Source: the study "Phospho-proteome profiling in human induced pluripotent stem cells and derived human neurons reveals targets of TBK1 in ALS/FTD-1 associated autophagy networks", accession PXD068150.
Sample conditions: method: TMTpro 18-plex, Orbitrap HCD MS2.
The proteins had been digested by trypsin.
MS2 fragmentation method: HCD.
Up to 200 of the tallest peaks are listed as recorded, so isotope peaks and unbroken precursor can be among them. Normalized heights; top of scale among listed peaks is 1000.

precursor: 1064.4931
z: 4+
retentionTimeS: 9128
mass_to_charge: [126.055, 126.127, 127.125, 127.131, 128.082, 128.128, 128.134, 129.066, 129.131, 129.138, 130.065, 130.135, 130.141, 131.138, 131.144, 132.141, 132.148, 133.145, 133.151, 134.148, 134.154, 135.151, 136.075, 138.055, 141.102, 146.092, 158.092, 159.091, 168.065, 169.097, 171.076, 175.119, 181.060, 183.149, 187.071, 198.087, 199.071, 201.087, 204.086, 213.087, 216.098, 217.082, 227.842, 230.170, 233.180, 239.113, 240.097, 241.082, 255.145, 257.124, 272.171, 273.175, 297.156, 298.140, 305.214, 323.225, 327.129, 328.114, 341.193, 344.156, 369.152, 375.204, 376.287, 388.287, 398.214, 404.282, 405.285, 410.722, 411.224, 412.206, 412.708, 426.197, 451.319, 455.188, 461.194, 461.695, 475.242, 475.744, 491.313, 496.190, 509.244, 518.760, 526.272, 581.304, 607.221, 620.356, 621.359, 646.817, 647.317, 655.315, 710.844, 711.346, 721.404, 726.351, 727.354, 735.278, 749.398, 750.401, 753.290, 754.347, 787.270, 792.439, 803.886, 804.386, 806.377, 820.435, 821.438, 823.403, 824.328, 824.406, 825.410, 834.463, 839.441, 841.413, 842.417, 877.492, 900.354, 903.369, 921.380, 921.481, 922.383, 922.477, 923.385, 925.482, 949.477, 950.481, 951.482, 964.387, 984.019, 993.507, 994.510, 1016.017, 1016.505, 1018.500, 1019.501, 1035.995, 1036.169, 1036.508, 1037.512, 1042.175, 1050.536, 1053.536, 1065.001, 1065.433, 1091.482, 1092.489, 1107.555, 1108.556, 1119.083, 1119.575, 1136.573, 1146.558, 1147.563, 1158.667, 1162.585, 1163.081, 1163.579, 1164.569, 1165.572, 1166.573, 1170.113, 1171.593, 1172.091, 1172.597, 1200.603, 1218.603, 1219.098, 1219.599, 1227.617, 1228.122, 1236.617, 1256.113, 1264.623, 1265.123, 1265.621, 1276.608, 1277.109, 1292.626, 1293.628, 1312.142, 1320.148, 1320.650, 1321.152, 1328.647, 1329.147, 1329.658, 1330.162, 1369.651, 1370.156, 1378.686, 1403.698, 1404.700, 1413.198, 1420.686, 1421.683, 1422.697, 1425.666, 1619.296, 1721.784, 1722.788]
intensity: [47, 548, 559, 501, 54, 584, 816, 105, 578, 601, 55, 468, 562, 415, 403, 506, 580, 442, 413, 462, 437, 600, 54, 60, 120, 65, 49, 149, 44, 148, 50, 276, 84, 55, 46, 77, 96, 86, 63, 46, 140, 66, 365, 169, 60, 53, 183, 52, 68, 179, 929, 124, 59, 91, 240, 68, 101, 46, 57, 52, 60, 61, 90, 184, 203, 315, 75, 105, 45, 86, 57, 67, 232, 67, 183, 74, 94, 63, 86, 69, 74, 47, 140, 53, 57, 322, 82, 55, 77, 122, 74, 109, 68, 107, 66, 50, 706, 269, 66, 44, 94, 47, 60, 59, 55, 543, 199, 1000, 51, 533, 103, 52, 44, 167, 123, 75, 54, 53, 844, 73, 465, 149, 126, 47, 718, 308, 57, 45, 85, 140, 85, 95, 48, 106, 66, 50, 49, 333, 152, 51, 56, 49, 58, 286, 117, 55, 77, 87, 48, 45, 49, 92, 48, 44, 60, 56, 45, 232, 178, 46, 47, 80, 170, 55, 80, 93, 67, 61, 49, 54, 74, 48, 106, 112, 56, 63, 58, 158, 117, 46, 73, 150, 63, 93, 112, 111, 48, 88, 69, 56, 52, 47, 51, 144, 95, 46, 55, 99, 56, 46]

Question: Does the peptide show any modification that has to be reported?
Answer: The answer is yes: a TMTpro tag on the N-terminus, a TMTpro tag on K15, phosphorylation on S20 and phosphorylation on S30.

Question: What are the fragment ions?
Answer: 175.119 [y1] | 272.171 [y2] | 496.190 [y4] | 753.290 [y6] | 824.328 [y7] | 921.380 [y8] | 461.194 [y8++] | 1091.482 [y10] | 404.282 [b1] | 491.313 [b2] | 620.356 [b3] | 749.398 [b4] | 820.435 [b5] | 949.477 [b6] | 1036.508 [b7] | 1164.569 [b8] | 1292.626 [b9] | 1420.686 [b10] | 1721.784 [b12] | 1171.593 [b15++] | 1264.623 [b17++] | 1328.647 [b18++] | 158.092 [y1-NH3] | 255.145 [y2-NH3] | 341.193 [y3-H3PO4] | 398.214 [y4-H3PO4] | 526.272 [y5-H3PO4] | 607.221 [y5-NH3] | 655.315 [y6-H3PO4] | 735.278 [y6-H2O] | 726.351 [y7-H3PO4] | 823.403 [y8-H3PO4] | 903.369 [y8-H2O] | 412.206 [y8-H3PO4++] | 993.507 [y10-H3PO4] | 1107.555 [y11-H3PO4] | 1218.603 [y20-H3PO4++] | 1018.500 [b7-H2O] | 1146.558 [b8-H2O] | 1162.585 [b15-H2O++] | 1256.113 [b17-NH3++] | 376.287 [a1] | 721.404 [a4] | 792.439 [a5] | 921.481 [a6] | 1136.573 [a8] | 141.102 [internal-PA-CO] | 169.097 [internal-PA] | 187.071 [internal-GE] | 198.087 [internal-SQ-H2O] | 199.071 [internal-SE-H2O] | 201.087 [internal-EA] | 216.098 [internal-SQ] | 217.082 [internal-SE] | 257.124 [internal-QQ] | 298.140 [internal-PAE] | 344.156 [internal-SQQ] | 411.224 [internal-LPAE] | 426.197 [internal-PAEQ] | 159.091 [Imm-W] | 305.214 [intact tag] | 126.127 [reporter ion] | 127.125 [reporter ion] | 127.131 [reporter ion] | 128.128 [reporter ion] | 128.134 [reporter ion] | 129.131 [reporter ion] | 129.138 [reporter ion] | 130.135 [reporter ion] | 130.141 [reporter ion] | 131.138 [reporter ion] | 131.144 [reporter ion] | 132.141 [reporter ion] | 132.148 [reporter ion] | 133.145 [reporter ion] | 133.151 [reporter ion] | 134.148 [reporter ion] | 134.154 [reporter ion] | 135.151 [reporter ion] | 273.175 [y2 isotope] | 405.285 [b1 isotope] | 412.708 [y8-H3PO4++ isotope] | 461.695 [y8++ isotope] | 621.359 [b3 isotope] | 727.354 [y7-H3PO4 isotope] | 750.401 [b4 isotope] | 821.438 [b5 isotope] | 824.406 [y8-H3PO4 isotope] | 825.410 [y8-H3PO4 2nd isotope] | 922.383 [y8 isotope] | 923.385 [y8 2nd isotope] | 950.481 [b6 isotope] | 951.482 [b6 2nd isotope] | 994.510 [y10-H3PO4 isotope] | 1019.501 [b7-H2O isotope] | 1037.512 [b7 isotope] | 1092.489 [y10 isotope] | 1108.556 [y11-H3PO4 isotope] | 1147.563 [b8-H2O isotope] | 1163.081 [b15-H2O++ isotope] | 1163.579 [b15-H2O++ 2nd isotope] | 1165.572 [b8 isotope] | 1166.573 [b8 2nd isotope] | 1172.091 [b15++ isotope] | 1172.597 [b15++ 2nd isotope] | 1219.098 [y20-H3PO4++ isotope] | 1219.599 [y20-H3PO4++ 2nd isotope] | 1265.123 [b17++ isotope] | 1265.621 [b17++ 2nd isotope] | 1293.628 [b9 isotope] | 1329.147 [b18++ isotope] | 1329.658 [b18++ 2nd isotope] | 1330.162 [b18++ 3rd isotope] | 1421.683 [b10 isotope] | 1422.697 [b10 2nd isotope] | 1722.788 [b12 isotope]

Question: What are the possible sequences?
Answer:
  [TMTpro]-VSEEAESQQQWDTSK[TMTpro]GEQVS[Phospho]QNGLPAEQGS[Phospho]PR, probability 95%

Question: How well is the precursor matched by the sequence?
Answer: The calculated m/z equals 1064.4923; accordingly, the error equals +0.8 ppm.

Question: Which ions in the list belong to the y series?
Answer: y1, y2, y4, y6, y7, y8 and y10.

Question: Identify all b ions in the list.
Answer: b1, b2, b3, b4, b5, b6, b7, b8, b9, b10, b12, b15, b17 and b18.